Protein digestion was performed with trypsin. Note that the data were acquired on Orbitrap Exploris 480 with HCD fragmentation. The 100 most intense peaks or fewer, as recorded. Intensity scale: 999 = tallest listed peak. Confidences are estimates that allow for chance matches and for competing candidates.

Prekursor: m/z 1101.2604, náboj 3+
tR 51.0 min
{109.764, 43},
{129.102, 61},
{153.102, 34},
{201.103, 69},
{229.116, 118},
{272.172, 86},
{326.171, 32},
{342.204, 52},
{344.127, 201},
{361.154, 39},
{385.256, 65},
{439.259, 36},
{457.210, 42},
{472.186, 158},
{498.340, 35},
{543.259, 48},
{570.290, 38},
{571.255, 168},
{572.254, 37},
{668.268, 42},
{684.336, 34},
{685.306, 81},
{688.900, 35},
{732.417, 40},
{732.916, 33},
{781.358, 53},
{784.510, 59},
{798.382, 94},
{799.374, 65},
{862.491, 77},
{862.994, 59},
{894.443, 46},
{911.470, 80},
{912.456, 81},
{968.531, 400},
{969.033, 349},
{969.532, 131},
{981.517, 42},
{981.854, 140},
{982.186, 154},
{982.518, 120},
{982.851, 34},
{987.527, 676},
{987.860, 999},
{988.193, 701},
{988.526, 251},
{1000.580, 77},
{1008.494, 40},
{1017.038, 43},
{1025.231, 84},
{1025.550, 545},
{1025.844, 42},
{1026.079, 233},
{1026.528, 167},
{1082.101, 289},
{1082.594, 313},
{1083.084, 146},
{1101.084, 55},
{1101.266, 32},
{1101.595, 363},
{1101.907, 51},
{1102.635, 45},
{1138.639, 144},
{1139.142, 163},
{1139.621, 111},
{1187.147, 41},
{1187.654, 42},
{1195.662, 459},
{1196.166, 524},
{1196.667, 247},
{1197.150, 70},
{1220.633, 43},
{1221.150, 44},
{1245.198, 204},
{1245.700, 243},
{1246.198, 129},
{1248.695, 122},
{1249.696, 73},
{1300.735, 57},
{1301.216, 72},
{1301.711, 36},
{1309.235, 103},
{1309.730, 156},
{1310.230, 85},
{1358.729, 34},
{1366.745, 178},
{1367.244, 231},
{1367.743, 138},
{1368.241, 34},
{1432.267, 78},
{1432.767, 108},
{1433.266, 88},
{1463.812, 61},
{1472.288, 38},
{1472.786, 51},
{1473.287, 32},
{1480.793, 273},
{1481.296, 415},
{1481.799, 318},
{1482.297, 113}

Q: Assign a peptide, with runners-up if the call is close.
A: LDIPMDQVNLLNPDFLSKFTSETGKILPR
Confidence: 99%

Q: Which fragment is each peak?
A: 272.172 [y2], 385.256 [y3], 498.340 [y4], 784.510 [y7], 1000.580 [y9], 1248.695 [y11], 688.900 [y12 2+], 1463.812 [y13], 732.417 [y13 2+], 862.491 [y15 2+], 968.531 [y17 2+], 1025.550 [y18 2+], 1082.101 [y19 2+], 1138.639 [y20 2+], 1195.662 [y21 2+], 1245.198 [y22 2+], 1309.235 [y23 2+], 1366.745 [y24 2+], 1432.267 [y25 2+], 1480.793 [y26 2+], 987.527 [y26 3+], 229.116 [b2], 342.204 [b3], 439.259 [b4], 570.290 [b5], 912.456 [b8], 1017.038 [y18-NH3 2+], 1187.147 [y21-NH3 2+], 1300.735 [y23-NH3 2+], 1472.288 [y26-NH3 2+], 894.443 [b8-H2O], 1008.494 [b9-H2O], 326.171 [internal DIP], 344.127 [internal PMD], 457.210 [internal DIPM], 472.186 [internal PMDQ], 571.255 [internal PMDQV], 572.254 [internal PMDQV M+1], 732.916 [y13 2+ M+1], 862.994 [y15 2+ M+1], 969.033 [y17 2+ M+1], 969.532 [y17 2+ M+2], 987.860 [y26 3+ M+1], 988.193 [y26 3+ M+2], 988.526 [y26 3+ M+3], 1082.594 [y19 2+ M+1], 1139.142 [y20 2+ M+1], 1187.654 [y21-NH3 2+ M+1], 1196.166 [y21 2+ M+1], 1196.667 [y21 2+ M+2], 1245.700 [y22 2+ M+1], 1246.198 [y22 2+ M+2], 1249.696 [y11 M+1], 1309.730 [y23 2+ M+1], 1310.230 [y23 2+ M+2], 1367.244 [y24 2+ M+1], 1367.743 [y24 2+ M+2], 1368.241 [y24 2+ M+3], 1432.767 [y25 2+ M+1], 1433.266 [y25 2+ M+2], 1472.786 [y26-NH3 2+ M+1], 1473.287 [y26-NH3 2+ M+2], 1481.296 [y26 2+ M+1], 1481.799 [y26 2+ M+2], 1482.297 [y26 2+ M+3]